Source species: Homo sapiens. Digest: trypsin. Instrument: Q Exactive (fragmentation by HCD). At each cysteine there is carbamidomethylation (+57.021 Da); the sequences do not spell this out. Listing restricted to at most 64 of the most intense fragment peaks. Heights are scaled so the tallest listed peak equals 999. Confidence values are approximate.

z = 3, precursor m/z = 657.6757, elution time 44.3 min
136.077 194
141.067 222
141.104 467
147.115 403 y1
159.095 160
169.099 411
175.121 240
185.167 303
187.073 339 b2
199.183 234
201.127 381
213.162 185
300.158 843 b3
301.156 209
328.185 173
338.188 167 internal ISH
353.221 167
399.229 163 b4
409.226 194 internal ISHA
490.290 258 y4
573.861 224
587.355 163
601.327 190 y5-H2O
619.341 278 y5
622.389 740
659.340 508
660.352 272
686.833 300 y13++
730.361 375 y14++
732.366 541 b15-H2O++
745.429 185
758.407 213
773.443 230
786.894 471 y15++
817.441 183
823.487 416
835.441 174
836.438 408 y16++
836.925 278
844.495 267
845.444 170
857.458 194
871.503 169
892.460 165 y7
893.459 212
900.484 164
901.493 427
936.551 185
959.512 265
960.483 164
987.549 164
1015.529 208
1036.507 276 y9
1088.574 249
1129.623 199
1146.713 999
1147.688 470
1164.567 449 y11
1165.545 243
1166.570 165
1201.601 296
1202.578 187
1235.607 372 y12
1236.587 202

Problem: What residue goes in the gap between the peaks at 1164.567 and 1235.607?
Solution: Between the peaks lies a gap of 71.040, matching alanine (A), for which the residue mass is 71.037.

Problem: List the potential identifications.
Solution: ADLVISHAGAGSCLETLEK, 0.99

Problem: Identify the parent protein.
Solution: UDP-N-acetylglucosamine transferase subunit ALG13 (ALG13, Q9NP73), residues 74 to 92.